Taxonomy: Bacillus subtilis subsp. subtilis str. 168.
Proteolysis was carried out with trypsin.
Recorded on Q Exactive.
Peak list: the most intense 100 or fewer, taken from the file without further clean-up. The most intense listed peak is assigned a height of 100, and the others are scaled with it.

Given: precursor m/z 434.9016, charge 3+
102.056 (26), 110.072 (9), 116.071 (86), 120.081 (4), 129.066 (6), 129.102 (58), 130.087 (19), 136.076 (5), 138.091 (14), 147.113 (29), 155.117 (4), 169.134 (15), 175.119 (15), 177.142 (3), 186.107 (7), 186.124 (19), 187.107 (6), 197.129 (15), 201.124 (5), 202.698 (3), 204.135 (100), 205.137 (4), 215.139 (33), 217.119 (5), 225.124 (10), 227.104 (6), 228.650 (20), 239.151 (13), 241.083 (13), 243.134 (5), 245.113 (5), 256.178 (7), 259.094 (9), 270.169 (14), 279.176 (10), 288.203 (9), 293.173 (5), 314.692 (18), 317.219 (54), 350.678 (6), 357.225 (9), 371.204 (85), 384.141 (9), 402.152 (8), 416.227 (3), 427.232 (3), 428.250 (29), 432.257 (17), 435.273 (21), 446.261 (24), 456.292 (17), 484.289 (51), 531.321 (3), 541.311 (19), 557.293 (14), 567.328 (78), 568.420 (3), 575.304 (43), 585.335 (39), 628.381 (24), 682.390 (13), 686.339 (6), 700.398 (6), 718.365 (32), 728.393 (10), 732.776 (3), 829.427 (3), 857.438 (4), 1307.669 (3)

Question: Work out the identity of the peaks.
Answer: 147.113 [y1]; 204.135 [y2]; 317.219 [y3]; 446.261 [y4]; 575.304 [y5]; 718.365 [y6]; 256.178 [b2]; 371.204 [b3]; 186.107 [b3^2+]; 484.289 [b4]; 585.335 [b5]; 293.173 [b5^2+]; 728.393 [b6]; 857.438 [b7]; 129.102 [y1-H2O]; 130.087 [y1-NH3]; 186.124 [y2-H2O]; 187.107 [y2-NH3]; 428.250 [y4-H2O]; 557.293 [y5-H2O]; 350.678 [y6-H2O^2+]; 239.151 [b2-NH3]; 567.328 [b5-H2O]; 456.292 [a4]; 700.398 [a6]; 197.129 [LT-H2O internal]; 215.139 [LT internal]; 217.119 [TE[Methyl]-CO internal]; 225.124 [EL-H2O internal]; 227.104 [TE[Methyl]-H2O internal]; 241.083 [EE-H2O internal]; 243.134 [EL internal]; 245.113 [TE[Methyl] internal]; 259.094 [EE internal]; 384.141 [E[Methyl]EE-H2O internal]; 402.152 [E[Methyl]EE internal]; 102.056 [immonium E]; 205.137 [y2 M+1]

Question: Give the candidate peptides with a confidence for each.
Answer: VRDLTE[Methyl]EELGK (0.90)